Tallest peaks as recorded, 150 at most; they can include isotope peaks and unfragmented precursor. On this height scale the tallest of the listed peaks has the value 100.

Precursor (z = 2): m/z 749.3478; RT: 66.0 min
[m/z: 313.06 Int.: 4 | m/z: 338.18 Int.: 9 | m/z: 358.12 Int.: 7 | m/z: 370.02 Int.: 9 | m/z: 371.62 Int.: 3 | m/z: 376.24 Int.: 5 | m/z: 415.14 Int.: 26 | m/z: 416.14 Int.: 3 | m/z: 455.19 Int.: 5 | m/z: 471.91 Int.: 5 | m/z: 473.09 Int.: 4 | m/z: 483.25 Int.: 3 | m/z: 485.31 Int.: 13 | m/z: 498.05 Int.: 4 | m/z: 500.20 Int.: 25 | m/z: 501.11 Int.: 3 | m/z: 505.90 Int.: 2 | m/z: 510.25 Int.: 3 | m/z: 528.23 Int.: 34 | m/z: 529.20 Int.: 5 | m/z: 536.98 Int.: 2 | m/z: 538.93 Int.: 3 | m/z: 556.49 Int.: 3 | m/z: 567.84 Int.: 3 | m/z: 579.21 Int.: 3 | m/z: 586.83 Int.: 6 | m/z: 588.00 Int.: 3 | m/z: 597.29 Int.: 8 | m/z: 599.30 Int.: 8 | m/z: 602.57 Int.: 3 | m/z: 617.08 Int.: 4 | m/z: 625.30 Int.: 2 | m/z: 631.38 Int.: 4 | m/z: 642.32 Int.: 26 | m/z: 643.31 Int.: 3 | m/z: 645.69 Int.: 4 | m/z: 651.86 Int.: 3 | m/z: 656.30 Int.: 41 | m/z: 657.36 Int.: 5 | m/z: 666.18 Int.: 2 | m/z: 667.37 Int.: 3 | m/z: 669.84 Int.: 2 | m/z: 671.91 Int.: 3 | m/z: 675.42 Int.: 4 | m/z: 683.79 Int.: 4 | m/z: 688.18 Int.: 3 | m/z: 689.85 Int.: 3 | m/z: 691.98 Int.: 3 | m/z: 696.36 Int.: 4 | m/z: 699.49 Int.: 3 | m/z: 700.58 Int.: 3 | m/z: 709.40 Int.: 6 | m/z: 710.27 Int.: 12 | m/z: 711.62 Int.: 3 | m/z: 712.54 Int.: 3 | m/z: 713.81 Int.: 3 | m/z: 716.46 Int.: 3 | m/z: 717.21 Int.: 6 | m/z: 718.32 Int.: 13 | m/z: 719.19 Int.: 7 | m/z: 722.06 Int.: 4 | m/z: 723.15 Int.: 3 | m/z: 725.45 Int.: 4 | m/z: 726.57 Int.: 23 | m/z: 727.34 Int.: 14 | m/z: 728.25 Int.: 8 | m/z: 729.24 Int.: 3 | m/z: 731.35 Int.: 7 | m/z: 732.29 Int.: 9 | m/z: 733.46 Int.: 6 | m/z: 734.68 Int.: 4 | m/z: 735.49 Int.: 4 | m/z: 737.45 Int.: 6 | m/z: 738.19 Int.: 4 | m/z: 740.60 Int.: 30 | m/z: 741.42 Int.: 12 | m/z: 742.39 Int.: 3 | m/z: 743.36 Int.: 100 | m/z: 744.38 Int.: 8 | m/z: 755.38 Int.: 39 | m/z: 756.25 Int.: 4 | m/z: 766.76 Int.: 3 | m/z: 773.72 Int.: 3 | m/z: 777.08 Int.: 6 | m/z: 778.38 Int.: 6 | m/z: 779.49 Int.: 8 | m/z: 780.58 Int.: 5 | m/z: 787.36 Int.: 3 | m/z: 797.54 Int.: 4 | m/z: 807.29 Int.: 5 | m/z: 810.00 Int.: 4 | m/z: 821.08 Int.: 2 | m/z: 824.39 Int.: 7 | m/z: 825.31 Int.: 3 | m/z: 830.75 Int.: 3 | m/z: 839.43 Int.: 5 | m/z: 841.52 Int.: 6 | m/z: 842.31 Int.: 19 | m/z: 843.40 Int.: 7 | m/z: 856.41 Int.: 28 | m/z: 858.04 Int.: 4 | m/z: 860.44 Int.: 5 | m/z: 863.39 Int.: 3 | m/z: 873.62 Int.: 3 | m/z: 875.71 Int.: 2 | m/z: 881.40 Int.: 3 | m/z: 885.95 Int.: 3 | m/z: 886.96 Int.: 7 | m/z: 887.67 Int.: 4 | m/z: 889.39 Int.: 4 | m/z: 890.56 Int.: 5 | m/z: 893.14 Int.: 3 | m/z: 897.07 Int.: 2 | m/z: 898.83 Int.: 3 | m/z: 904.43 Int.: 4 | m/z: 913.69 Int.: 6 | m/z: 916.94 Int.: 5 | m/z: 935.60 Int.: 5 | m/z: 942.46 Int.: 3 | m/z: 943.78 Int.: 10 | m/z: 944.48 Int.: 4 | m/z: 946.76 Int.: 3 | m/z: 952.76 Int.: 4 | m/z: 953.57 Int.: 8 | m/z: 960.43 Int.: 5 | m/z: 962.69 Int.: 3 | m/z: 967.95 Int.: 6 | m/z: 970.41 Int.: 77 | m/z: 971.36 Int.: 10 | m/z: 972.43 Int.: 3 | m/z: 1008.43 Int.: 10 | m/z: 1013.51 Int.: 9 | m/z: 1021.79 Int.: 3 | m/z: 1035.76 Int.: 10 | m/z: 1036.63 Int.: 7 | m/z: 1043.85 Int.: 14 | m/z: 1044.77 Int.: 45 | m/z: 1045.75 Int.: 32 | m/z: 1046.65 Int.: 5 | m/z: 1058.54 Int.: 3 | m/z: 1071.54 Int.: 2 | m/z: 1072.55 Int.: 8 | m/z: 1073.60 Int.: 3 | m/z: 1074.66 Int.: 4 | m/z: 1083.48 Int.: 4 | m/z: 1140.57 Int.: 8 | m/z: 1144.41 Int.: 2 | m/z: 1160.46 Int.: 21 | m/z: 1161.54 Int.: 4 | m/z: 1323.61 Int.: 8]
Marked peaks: y2 +YR (338.18); y3 +F (485.31); y4 +N (599.30); y5 +G (656.30); y6 +S (743.36); y7 +I (856.41); y8 +N (970.41); y10 +GI (1140.57); b2 +C[Nethylmaleimide]E (358.12); b3 +G (415.14); b4 +I (528.23); b5 +N (642.32); b6 +I (755.38); b7 +S (842.31); b9 +GN (1013.51); b10 +F (1160.46); b11 +Y (1323.61); y7-NH3 (839.43); b4-H2O (510.25); b5-NH3 (625.30); b7-H2O (824.39); b8-H2O (881.40); a4 (500.20); parent-H2O^2 (740.60); b3 M+1 (416.14); b4 M+1 (529.20); b5 M+1 (643.31); y5 M+1 (657.36); y6 M+1 (744.38); b6 M+1 (756.25); b7 M+1 (843.40); y8 M+1 (971.36); b10 M+1 (1161.54)
Call: C[Nethylmaleimide]EGINISGNFYR (99%)
PTMs: N-ethylmaleimide on C1; Explained intensity: 49%; Residues whose order the peaks leave open: C1-E2

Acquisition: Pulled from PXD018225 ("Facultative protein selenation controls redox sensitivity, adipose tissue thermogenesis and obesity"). The analysed material came from Mus musculus. The proteins underwent trypsin digestion. Instrument = LTQ Orbitrap Velos; fragmentation = CID. Low-resolution MS/MS; allow 0.5 m/z on fragment masses.